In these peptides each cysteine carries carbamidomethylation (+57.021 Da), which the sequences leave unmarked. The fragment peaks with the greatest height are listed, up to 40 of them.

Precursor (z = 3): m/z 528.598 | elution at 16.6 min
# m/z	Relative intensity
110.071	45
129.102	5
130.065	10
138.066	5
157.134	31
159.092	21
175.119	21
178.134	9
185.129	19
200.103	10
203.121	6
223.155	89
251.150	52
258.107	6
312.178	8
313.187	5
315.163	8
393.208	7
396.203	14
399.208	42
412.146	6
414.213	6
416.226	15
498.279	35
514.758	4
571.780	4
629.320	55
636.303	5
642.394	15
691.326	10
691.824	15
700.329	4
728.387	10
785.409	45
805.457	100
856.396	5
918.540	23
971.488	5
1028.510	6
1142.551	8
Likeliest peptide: LAQENGWGVMVSHR [very high]
Modifications: none
Formula: C68H106N22O20S
Monoisotopic mass: 1582.7674 Da
Backbone bonds with an ion: 12 of 13
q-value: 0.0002
Protein: Gamma-enolase (Eno2, P17183)
Position in protein: 359-372
Observed mass: 1582.772 Da
Peak labels: 175.119 is y1, 312.178 is y2, 399.208 is y3, 498.279 is y4, 629.320 is y5, 315.163 is y5++, 728.387 is y6, 785.409 is y7, 393.208 is y7++, 971.488 is y8, 1028.510 is y9, 514.758 is y9++, 1142.551 is y10, 571.780 is y10++, 636.303 is y11++, 700.329 is y12++, 185.129 is b2, 313.187 is b3, 856.396 is b8, 691.326 is y12-H2O++, 691.824 is y12-NH3++, 157.134 is a2, 200.103 is internal-AQ, 258.107 is internal-QE, 110.071 is imm H, 159.092 is imm W

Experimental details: Sample origin: Mus musculus. Experimental condition: material: brain tryptic digest; dose: 500 ng peptide injected. The protein sample was treated with trypsin for digestion. Instrument: Q Exactive (fragmentation by HCD).